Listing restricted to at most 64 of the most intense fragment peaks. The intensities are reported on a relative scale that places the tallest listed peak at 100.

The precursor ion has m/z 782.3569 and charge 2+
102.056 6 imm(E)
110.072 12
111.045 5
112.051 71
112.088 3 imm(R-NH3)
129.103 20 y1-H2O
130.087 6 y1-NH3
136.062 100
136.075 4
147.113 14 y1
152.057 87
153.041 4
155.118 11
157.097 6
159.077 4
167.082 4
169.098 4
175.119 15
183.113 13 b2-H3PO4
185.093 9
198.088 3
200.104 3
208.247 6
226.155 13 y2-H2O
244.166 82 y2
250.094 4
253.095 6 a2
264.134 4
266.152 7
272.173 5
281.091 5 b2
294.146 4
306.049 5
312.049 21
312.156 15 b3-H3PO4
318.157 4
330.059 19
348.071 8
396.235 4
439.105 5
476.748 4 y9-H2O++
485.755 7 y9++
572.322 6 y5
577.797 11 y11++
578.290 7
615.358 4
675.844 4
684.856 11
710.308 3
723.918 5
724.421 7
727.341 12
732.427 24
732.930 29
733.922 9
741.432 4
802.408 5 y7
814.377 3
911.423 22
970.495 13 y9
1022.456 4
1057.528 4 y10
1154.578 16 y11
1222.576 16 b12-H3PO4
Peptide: S[+79.9663]IEPSPATEGRDPK (confidence 99%)
Molecular formula: C62H103N18O27P
Matched intensity: 31%
Bond coverage: 8 of 13
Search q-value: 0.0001
Protein: SAC3/GANP/THP3 conserved domain-containing protein (NCU01288, V5IMZ5)
Protein positions: 1302-1315
Species: Neurospora crassa
Precursor neutral mass: 1562.699 Da

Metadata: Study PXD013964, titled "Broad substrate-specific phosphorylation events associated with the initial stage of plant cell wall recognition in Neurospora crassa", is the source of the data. Species: Neurospora crassa. The peptides come from proteins digested with trypsin. Instrument for these spectra: Q Exactive.